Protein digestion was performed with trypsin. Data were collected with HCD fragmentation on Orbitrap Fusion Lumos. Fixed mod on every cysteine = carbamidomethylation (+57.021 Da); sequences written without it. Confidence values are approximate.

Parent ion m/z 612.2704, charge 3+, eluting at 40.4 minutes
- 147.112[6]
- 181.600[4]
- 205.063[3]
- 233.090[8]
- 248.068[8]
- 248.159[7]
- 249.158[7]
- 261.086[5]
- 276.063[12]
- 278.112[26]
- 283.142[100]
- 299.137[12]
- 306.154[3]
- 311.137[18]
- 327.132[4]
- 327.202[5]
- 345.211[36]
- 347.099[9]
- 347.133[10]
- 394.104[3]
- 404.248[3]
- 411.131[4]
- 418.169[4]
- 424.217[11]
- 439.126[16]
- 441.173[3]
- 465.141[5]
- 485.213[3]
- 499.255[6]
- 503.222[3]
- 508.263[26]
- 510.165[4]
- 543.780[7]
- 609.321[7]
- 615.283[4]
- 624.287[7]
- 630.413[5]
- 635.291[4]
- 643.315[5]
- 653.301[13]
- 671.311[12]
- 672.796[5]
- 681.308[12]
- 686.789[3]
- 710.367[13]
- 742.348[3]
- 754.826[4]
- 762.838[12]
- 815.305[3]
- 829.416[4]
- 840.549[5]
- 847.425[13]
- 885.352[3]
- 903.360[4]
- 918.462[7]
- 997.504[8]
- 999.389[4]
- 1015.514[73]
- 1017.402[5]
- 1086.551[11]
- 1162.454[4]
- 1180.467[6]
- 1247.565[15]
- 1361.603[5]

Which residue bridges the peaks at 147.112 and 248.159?
The gap is 101.047, which matches threonine (T), residue mass 101.048.

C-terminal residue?
Lysine (K)

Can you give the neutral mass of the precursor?
1833.789 Da, which is the difference m/z − 1.00728 multiplied by 3.

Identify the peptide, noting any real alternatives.
FYYN[Deamidated]CAPAHTTYPTK, probability 98%

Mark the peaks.
y1: 147.11
int N[Deamidated]C-28: 248.07
y2: 248.16
int N[Deamidated]C: 276.06
a2: 283.14
int YY-28: 299.14
int PAH: 306.15
b2: 311.14
int YY: 327.13
y3-18: 327.20
y3: 345.21
int N[Deamidated]CA: 347.10
y7(2+): 424.22
int YN[Deamidated]C: 439.13
y9-18(2+): 499.26
int HTTY: 503.22
y9(2+): 508.26
int YN[Deamidated]CA: 510.17
y10(2+): 543.78
y5: 609.32
y11-17(2+): 615.28
int PAHTTY: 671.31
y12-17(2+): 672.80
y12(2+): 681.31
y6: 710.37
y13(2+): 762.84
y7-18: 829.42
y7: 847.43
y8: 918.46
y9-18: 997.50
y9: 1015.51
y10: 1086.55
y12: 1361.60

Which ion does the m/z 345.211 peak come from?
m/z 345.211 is due to y3, that is, the last 3 residues (PTK), charge 1+.